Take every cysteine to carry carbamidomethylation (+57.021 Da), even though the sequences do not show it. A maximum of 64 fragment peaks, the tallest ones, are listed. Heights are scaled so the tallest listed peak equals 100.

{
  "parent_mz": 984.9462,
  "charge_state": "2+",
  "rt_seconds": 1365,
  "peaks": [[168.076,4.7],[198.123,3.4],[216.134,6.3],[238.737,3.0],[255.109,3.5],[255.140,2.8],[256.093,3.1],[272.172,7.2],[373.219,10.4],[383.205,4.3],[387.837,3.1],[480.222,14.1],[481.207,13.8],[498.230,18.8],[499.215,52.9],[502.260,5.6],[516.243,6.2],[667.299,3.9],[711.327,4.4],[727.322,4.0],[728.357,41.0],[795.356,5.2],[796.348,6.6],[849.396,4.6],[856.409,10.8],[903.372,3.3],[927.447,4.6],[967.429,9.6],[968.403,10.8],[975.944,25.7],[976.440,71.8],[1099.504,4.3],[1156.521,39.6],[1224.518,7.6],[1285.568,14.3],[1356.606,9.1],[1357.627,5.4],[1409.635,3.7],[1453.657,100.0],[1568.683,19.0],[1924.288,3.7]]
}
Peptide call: QGSKDPAEGDGAQPEETPR, probability 99%
Modified residues: none | Monoisotopic mass: 1967.8821 Da | Precursor error: -2.1 ppm | Bonds covered: 12 of 18 | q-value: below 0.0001 | Source protein: Neutral alpha-glucosidase AB (GANAB, Q14697) | Protein positions: 188-206 | Species: Homo sapiens
Fragment annotation: 168.076 is b2-18, 198.123 is internal SK-18, 216.134 is internal SK, 255.109 is b3-18, 256.093 is b3-17, 272.172 is y2, 373.219 is y3, 383.205 is b4-18, 498.230 is b5-18, 499.215 is b5-17, 502.260 is y4, 516.243 is b5, 667.299 is b7-17, 711.327 is y6-17, 727.322 is y14^2+, 728.357 is y6, 795.356 is b8-18, 796.348 is b8-17, 856.409 is y7, 927.447 is y8, 968.403 is b10-17, 975.944 is precursor-18^2+, 976.440 is precursor-17^2+, 1099.504 is y10, 1156.521 is y11, 1224.518 is b13-17, 1285.568 is y12, 1356.606 is y13, 1453.657 is y14, 1568.683 is y15

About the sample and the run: Organism of origin: Homo sapiens. Sample conditions: material: retinal pigment epithelium, organelle-enriched fraction; clinical group: early AMD (Minnesota Grading System stage 2). Cleaved with trypsin. MS/MS acquired on Orbitrap Fusion Lumos.